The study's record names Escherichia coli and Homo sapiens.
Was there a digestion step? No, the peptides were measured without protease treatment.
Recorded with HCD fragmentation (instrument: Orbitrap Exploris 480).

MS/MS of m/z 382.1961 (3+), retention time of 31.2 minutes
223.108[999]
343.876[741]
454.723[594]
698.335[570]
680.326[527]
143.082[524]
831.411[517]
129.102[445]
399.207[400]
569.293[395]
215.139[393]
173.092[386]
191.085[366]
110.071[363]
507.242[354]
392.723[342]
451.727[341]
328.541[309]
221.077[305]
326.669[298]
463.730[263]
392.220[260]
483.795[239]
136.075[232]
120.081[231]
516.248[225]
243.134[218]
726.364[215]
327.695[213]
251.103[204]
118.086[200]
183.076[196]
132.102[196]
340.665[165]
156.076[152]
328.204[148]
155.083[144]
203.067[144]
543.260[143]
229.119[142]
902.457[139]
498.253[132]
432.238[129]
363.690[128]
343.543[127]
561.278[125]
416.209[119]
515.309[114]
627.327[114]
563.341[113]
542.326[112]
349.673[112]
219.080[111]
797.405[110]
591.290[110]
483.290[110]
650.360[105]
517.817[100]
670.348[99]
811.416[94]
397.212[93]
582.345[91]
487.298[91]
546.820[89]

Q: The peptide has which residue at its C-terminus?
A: Residue: leucine or isoleucine (L/I).

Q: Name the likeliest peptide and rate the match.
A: LEQPTELDSL
Conf.: 99%

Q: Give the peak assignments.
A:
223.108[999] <none>
343.876[741] <none>
454.723[594] <none>
698.335[570] <b_6>
680.326[527] <b_6-H2O>
143.082[524] <none>
831.411[517] <none>
129.102[445] <none>
399.207[400] <none>
569.293[395] <b_5>
215.139[393] <a_2>
173.092[386] <none>
191.085[366] <none>
110.071[363] <none>
507.242[354] <none>
392.723[342] <none>
451.727[341] <none>
328.541[309] <none>
221.077[305] <none>
326.669[298] <none>
463.730[263] <none>
392.220[260] <none>
483.795[239] <none>
136.075[232] <none>
120.081[231] <none>
516.248[225] <none>
243.134[218] <b_2>
726.364[215] <none>
327.695[213] <none>
251.103[204] <none>
118.086[200] <none>
183.076[196] <none>
132.102[196] <y_1>
340.665[165] <none>
156.076[152] <none>
328.204[148] <none>
155.083[144] <none>
203.067[144] <none>
543.260[143] <none>
229.119[142] <none>
902.457[139] <none>
498.253[132] <none>
432.238[129] <none>
363.690[128] <none>
343.543[127] <none>
561.278[125] <none>
416.209[119] <none>
515.309[114] <none>
627.327[114] <none>
563.341[113] <none>
542.326[112] <none>
349.673[112] <none>
219.080[111] <none>
797.405[110] <none>
591.290[110] <none>
483.290[110] <none>
650.360[105] <none>
517.817[100] <none>
670.348[99] <none>
811.416[94] <b_7>
397.212[93] <none>
582.345[91] <none>
487.298[91] <none>
546.820[89] <none>

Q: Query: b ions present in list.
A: b2, b5, b6 and b7.

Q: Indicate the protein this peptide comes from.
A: Interleukin-22 receptor subunit alpha-1 (IL22RA1, Q8N6P7, Homo sapiens), residues 553 to 562.

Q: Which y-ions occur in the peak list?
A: y1.

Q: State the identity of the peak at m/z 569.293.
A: The signal at m/z 569.293 is annotated b_5: the first 5 residues (LEQPT), charge 1+.